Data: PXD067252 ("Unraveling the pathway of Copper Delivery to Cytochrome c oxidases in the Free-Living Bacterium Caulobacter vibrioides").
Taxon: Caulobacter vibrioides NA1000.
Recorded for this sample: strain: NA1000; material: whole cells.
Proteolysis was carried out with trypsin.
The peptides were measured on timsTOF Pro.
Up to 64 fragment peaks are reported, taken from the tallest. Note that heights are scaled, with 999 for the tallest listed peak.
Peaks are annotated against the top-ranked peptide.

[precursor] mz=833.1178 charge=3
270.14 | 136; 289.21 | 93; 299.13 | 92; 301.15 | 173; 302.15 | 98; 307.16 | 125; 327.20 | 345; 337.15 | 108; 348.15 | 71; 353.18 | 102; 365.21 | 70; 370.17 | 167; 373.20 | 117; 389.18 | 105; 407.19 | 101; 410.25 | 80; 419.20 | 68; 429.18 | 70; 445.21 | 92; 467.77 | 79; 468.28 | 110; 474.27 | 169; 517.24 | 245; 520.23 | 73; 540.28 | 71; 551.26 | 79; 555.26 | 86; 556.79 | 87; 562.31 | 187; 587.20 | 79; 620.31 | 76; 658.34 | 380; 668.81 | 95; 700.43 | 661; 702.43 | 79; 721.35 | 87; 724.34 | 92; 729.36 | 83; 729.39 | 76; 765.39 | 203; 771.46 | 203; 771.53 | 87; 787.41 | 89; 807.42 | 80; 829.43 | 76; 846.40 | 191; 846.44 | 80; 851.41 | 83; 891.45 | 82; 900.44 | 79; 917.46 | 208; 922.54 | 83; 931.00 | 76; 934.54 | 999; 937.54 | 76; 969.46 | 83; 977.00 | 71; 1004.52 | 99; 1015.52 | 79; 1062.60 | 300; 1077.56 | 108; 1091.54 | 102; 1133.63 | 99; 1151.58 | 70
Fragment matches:
934.54  y8
700.43  y6
658.34  b6-H2O
327.20  b3
1062.60  y9
917.46  b9-H2O
771.46  y7
301.15  internal TAQ
474.27  b4
270.14  internal APT
1077.56  y20-NH3++
1133.63  y10
846.44  b8-H2O
467.77  y8++
Candidates:
#1 NVIFTTSTALTNTAQYAPTTLIR 90%
Modified residues: none; Theoretical neutral mass: 2496.3224 Da; Precursor error: +3.7 ppm; Bond coverage: 7 of 22; Protein: TonB-dependent receptor (CCNA_00573, A0A0H3C423); Organism: Caulobacter vibrioides; Observed mass: 2496.332 Da; Order not fixed by the main ion series: N1-I3, T5-T13, P18-R23